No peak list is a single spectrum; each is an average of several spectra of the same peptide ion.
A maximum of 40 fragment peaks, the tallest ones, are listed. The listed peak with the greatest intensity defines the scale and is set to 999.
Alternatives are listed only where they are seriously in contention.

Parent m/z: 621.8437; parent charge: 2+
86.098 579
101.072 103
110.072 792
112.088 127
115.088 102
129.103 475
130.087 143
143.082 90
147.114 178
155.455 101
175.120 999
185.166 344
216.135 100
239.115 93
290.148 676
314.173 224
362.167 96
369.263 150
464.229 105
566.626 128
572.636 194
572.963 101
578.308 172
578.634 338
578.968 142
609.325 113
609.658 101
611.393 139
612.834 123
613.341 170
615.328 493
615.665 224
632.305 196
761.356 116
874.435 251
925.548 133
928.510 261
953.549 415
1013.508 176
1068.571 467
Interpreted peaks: immonium L/I at 86.098, immonium R-NH3 at 112.088, y1 at 175.120, a2 at 185.166, y2 at 290.148, b3 at 369.263, b5 at 611.393, precursor-NH3(2+) at 613.341, y5 at 632.305, y7 at 874.435, a8 at 925.548, b8 at 953.549, y8-NH3 at 1013.508, b9 at 1068.571
Potential peptides:
#1 VIRLEVNEDR (99%)
Calculated mass: 1241.6728 Da
Bond coverage: 4 of 9
Organism: Escherichia coli

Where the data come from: Sample source (organism): Escherichia coli. The fragments were produced by HCD.